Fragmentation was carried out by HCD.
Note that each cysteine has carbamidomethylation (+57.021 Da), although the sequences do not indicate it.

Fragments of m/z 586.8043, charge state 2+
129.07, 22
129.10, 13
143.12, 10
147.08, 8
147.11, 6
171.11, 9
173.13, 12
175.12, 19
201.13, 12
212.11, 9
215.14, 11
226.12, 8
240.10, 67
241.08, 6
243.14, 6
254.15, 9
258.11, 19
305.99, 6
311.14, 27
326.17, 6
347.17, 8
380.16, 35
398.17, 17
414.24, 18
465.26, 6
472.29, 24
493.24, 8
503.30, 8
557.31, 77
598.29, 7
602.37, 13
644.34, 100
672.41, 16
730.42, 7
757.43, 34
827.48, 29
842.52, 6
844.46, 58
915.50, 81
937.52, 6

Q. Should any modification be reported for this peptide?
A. No.

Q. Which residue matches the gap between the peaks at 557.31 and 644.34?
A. Observed 87.03, residue mass 87.03, matched to serine (S).

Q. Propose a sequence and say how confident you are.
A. EQASLSPLGDR (prob. 0.99)

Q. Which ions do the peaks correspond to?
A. {"175.12": "y1 +R", "347.17": "y3 +GD", "557.31": "y5 +PL", "644.34": "y6 +S", "757.43": "y7 +L", "844.46": "y8 +S", "915.50": "y9 +A", "258.11": "b2 +EQ", "240.10": "b2-18", "241.08": "b2-17", "311.14": "b3-18", "398.17": "b4-18", "598.29": "b6-18", "143.12": "internal LG-28", "171.11": "internal LG", "173.13": "internal SL-28", "201.13": "internal SL"}

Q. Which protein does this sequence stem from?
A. Interactor protein for cytohesin exchange factors 1 (IPCEF1, Q8WWN9), residues 321 to 331 (shared; other genes: 1).

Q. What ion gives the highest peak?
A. The signal at m/z 644.34 is annotated y6: the last 6 residues (SPLGDR), charge 1+.

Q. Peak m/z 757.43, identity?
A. The ion observed at m/z 757.43 is y7. It represents the last 7 residues (LSPLGDR), charge 1+.